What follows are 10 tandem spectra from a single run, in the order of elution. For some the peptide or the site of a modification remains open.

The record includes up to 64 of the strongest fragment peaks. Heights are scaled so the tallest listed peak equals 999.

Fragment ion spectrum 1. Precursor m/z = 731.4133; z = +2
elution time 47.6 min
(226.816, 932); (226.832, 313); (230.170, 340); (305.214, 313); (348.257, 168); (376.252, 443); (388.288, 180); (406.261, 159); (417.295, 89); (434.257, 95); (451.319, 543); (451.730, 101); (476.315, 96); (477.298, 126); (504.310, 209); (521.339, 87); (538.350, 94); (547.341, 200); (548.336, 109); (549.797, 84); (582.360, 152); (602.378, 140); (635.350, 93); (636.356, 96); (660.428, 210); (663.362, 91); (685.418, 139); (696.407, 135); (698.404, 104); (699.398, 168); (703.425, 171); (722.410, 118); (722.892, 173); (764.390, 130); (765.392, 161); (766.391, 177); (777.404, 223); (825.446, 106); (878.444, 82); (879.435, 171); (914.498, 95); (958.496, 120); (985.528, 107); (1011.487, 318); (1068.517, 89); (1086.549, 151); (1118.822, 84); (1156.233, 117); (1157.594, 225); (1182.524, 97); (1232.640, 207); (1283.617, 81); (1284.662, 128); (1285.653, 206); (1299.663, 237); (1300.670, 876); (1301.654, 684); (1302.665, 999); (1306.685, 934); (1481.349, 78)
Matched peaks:
intact tag: 305.21
b1: 406.26
y1: 451.32
b2: 477.30
y2: 538.35
b3: 548.34
b4: 663.36
y3: 685.42
prec-H2O++: 722.41
prec-NH3++: 722.89
b5: 777.40
y6: 985.53
Sequences that fit:
1. (tmtpro)-TAAN(deam)NFSK(tmtpro) (prob. 80%)
2. (tmtpro)-TAANN(deam)FSK(tmtpro) (prob. 15%)
Taxon: Bdellovibrio bacteriovorus
Observed mass: 1460.812 Da

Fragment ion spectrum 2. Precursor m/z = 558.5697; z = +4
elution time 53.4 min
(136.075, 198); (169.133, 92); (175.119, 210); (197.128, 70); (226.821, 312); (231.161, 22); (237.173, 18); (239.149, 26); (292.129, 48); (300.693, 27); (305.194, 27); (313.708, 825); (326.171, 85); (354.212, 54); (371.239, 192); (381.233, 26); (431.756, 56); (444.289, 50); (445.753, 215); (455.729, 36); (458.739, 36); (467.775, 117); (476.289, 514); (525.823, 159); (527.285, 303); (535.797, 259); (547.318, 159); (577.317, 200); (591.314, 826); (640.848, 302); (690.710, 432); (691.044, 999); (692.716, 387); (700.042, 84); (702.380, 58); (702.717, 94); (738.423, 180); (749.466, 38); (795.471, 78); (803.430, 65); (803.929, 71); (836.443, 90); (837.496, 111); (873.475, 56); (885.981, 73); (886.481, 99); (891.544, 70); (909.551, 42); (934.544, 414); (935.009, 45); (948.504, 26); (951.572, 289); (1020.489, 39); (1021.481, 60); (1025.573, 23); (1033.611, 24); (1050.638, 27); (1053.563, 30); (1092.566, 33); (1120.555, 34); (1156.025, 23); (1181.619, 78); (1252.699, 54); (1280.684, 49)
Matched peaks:
Y immonium: 136.08
int(VP-CO): 169.13
y1: 175.12
int(VP): 197.13
b1++: 231.16
int(YQ): 292.13
b3-NH3++: 300.69
y5-NH3++: 305.19
y5++: 313.71
int(PVE): 326.17
y3-NH3: 354.21
y3: 371.24
b5++: 381.23
b6++: 445.75
y8-NH3++: 467.78
y8++: 476.29
y9++: 525.82
b7++: 527.29
b8++: 591.31
b9++: 640.85
y6-NH3: 738.42
b12++: 803.43
b12++ 13C: 803.93
y15++: 836.44
y7-NH3: 837.50
b6-NH3: 873.48
y16++: 885.98
y16++ 13C: 886.48
y8-NH3: 934.54
y8: 951.57
a7: 1025.57
y9-NH3: 1033.61
y9: 1050.64
b7: 1053.56
b8: 1181.62
a9: 1252.70
b9: 1280.68
Sequences that fit:
1. (tmtpro)-RVGGST(fo)YQVPVEVRPVR (prob. 70%)
2. (tmtpro)-RVGGS(fo)TYQVPVEVRPVR (prob. 20%)
Observed mass: 2230.250 Da

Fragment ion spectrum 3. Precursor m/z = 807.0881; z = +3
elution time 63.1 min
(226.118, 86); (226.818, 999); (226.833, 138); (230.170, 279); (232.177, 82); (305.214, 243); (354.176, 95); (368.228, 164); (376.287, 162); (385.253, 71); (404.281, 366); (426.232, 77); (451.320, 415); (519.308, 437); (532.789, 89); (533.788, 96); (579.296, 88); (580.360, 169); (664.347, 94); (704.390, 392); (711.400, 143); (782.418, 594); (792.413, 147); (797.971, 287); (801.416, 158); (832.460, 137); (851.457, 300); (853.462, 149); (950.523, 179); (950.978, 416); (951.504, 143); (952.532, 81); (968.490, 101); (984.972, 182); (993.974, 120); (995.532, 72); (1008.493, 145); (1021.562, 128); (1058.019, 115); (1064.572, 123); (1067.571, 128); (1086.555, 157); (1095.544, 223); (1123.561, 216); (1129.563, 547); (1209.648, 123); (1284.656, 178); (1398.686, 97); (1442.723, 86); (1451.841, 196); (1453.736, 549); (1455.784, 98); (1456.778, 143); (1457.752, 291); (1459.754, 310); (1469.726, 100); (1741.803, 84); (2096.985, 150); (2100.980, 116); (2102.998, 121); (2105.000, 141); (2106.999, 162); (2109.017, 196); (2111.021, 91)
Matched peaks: no assignments
Sequences that fit: no reliable match
Observed mass: 2418.242 Da

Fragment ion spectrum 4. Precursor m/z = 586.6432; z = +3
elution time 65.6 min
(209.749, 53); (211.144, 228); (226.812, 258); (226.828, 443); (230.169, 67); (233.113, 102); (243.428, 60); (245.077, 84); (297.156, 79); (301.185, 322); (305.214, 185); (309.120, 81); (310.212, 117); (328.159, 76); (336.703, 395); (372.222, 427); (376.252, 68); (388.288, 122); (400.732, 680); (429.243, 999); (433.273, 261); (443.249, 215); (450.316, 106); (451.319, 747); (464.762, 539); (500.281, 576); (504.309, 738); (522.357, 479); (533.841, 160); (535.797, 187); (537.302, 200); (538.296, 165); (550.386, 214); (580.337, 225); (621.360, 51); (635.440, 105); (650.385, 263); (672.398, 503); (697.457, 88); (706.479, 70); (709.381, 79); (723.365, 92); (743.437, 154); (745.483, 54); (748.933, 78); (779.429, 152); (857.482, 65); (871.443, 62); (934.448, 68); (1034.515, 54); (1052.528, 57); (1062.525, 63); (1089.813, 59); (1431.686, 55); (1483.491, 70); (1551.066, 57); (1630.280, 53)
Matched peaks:
y2: 233.11
intact tag: 305.21
b2: 433.27
y4: 443.25
b3: 504.31
b5: 672.40
b6: 743.44
b8: 857.48
Sequences that fit:
1. (tmtpro)-GAAPAAGGAAAGGMPLVD (prob. 90%)
Calculated monoisotopic mass: 1756.9103 Da
Precursor error: -1.4 ppm
Taxon: Bdellovibrio bacteriovorus
Observed mass: 1756.908 Da
Peptide ends: one end was not made by the enzyme

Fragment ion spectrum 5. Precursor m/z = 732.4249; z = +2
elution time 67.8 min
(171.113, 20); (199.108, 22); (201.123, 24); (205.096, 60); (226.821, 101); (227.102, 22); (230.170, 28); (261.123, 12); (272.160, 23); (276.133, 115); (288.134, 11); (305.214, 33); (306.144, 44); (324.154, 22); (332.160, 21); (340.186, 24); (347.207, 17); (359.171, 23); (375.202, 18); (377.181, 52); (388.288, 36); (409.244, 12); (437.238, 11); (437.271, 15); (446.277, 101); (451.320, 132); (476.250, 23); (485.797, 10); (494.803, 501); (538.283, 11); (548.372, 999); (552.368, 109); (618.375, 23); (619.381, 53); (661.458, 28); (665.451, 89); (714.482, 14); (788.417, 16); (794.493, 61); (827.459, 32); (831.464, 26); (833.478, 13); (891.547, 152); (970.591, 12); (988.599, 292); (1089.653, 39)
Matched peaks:
int(AV): 171.11
int(TP): 199.11
int(VT): 201.12
b2: 205.10
int(PE): 227.10
int(AVT): 272.16
b3: 276.13
intact tag: 305.21
int(PPE-H2O): 306.14
int(PPE): 324.15
int(PEL): 340.19
a4: 347.21
b4: 375.20
int(PPEL): 437.24
y5-H2O++: 437.27
y5++: 446.28
y1: 451.32
b5: 476.25
y6-H2O++: 485.80
y6++: 494.80
int(PPELT): 538.28
y2: 552.37
y3: 665.45
y4: 794.49
y5: 891.55
y6-H2O: 970.59
y6: 988.60
y7: 1089.65
Sequences that fit:
1. GFAVTPPELTK(tmtpro) (prob. 99%)
Calculated monoisotopic mass: 1462.8356 Da
Precursor error: -0.3 ppm
Observed mass: 1462.835 Da

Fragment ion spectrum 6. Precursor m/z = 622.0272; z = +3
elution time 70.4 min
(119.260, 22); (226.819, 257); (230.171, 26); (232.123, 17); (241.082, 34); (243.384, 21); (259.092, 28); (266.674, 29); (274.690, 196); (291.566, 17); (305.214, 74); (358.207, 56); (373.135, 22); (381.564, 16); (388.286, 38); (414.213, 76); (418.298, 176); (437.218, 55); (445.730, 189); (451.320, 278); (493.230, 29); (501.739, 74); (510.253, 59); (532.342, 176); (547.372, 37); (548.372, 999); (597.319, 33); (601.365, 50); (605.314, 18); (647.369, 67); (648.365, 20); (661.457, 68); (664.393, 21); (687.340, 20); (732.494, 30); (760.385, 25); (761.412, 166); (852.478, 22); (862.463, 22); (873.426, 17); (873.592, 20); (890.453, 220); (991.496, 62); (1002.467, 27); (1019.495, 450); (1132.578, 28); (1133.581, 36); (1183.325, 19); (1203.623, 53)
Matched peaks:
int(EE-H2O): 241.08
int(EE): 259.09
y2++: 274.69
intact tag: 305.21
int(NEE): 373.14
b1: 418.30
y1: 451.32
b2: 532.34
y2: 548.37
b3: 647.37
y3: 661.46
y4: 732.49
b4: 761.41
a5: 862.46
b5-NH3: 873.43
b5: 890.45
a6: 991.50
b6-NH3: 1002.47
b6: 1019.50
b7: 1132.58
b7 13C: 1133.58
b8: 1203.62
Sequences that fit:
1. (tmtpro)-INS(fo)NEELALPK(tmtpro) (prob. 90%)
Calculated monoisotopic mass: 1863.0599 Da
Precursor error: -0.1 ppm
Observed mass: 1863.060 Da

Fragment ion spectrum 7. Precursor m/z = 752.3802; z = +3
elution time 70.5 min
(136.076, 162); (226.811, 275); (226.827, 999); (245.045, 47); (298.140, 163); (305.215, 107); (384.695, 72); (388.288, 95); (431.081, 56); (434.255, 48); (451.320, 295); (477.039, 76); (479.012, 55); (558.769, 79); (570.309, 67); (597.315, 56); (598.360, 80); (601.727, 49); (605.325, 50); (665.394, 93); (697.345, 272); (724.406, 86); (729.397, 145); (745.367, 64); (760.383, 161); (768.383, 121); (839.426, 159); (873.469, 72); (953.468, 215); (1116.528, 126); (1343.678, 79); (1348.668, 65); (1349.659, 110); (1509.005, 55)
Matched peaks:
Y immonium: 136.08
int(PAE): 298.14
intact tag: 305.22
y1: 451.32
y7++: 570.31
y2: 598.36
y3-CH4SO: 665.39
b3: 697.35
y3: 729.40
b4: 768.38
b5: 839.43
b6: 953.47
b7: 1116.53
Sequences that fit:
1. (tmtpro)-YNDAANYPAEIMM(ox)K(tmtpro) (prob. 90%)
2. (tmtpro)-YNDAANYPAEIM(ox)MK(tmtpro) (prob. 5%)
Calculated monoisotopic mass: 2254.1259 Da
Precursor error: -3.2 ppm
Taxon: Bdellovibrio bacteriovorus
Observed mass: 2254.119 Da

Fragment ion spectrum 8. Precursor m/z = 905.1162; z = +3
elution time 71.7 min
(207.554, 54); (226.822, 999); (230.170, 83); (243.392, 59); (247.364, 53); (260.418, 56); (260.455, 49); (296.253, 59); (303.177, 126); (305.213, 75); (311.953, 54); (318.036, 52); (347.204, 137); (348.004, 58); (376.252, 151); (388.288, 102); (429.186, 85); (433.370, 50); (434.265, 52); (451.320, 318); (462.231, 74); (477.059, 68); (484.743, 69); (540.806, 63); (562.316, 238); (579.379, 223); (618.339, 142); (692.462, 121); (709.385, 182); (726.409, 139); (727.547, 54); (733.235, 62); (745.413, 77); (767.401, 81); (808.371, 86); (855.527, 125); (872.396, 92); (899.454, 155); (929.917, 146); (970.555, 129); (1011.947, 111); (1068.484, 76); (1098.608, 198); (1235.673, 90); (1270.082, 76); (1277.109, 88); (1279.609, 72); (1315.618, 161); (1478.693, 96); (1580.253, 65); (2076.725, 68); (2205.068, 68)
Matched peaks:
intact tag: 305.21
b1: 376.25
int(YHQ): 429.19
y1: 451.32
y6-H2O++: 540.81
b3: 562.32
y2: 579.38
y7++: 618.34
y3: 692.46
b4: 709.39
b11++: 808.37
y4: 855.53
b12++: 872.40
b5: 899.45
b13++: 929.92
y5: 970.56
y6: 1098.61
y7: 1235.67
b9: 1315.62
Sequences that fit:
1. (tmtpro)-AADFW(kyn)SAEEYHQDYLQK(tmtpro) (prob. 90%)
Calculated monoisotopic mass: 2712.3317 Da
Precursor error: -1.8 ppm
Taxon: Bdellovibrio bacteriovorus
Observed mass: 2712.327 Da

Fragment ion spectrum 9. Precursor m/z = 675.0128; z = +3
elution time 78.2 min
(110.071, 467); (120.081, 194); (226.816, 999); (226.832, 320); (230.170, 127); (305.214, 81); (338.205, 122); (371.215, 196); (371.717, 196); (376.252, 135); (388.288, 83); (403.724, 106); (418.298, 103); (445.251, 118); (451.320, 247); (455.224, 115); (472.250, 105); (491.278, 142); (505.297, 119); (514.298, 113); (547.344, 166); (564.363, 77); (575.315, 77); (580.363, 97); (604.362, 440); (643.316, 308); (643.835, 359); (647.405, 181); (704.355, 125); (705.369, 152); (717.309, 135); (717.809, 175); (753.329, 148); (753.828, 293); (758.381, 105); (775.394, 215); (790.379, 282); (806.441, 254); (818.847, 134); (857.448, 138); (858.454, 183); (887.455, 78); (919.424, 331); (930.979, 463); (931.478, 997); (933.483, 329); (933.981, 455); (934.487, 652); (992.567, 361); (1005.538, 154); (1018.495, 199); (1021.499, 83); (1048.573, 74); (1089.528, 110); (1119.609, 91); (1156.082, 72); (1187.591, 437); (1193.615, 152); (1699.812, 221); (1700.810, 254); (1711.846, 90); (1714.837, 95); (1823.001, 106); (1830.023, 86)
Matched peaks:
F immonium: 120.08
intact tag: 305.21
b1: 418.30
y4-NH3: 455.22
y4: 472.25
b3: 604.36
y6: 643.32
y7: 790.38
b5: 806.44
y8: 919.42
b6: 934.49
b7: 1005.54
y9: 1018.50
y10: 1089.53
Sequences that fit:
1. (tmtpro)-LGEAMQAVQ(deam)FGNPAER (prob. 99%)
Calculated monoisotopic mass: 2022.0165 Da
Precursor error: +0.0 ppm
Observed mass: 2022.017 Da

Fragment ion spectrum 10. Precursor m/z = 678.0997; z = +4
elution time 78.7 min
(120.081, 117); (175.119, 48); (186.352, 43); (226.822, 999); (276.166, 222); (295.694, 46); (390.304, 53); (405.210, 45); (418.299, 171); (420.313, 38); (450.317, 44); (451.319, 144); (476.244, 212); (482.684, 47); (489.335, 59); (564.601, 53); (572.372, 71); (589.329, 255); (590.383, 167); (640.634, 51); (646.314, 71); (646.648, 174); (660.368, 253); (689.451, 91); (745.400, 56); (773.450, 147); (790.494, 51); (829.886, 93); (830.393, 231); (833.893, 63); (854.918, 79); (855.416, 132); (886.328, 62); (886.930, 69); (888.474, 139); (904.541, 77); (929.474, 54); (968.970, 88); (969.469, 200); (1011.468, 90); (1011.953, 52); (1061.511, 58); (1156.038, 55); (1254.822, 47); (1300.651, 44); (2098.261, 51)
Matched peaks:
F immonium: 120.08
y1: 175.12
y2: 276.17
a1: 390.30
y3: 405.21
b1: 418.30
y4: 476.24
b2: 489.34
b3-H2O: 572.37
y5: 589.33
b3: 590.38
y17+++: 640.63
y6: 660.37
b4: 689.45
y7: 773.45
b5: 790.49
y15++: 829.89
b13++: 854.92
b13++ 13C: 855.42
y8: 888.47
b6: 904.54
b15++: 968.97
b15++ 13C: 969.47
Sequences that fit:
1. (tmtpro)-IATVTNFPHGNDDIDIALAETR + a sodium ion in place of a proton (+21.982 Da) (site open) (prob. 90%)
Observed mass: 2708.370 Da

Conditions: Peptides were generated by digestion with trypsin. Measured on Orbitrap Fusion Lumos.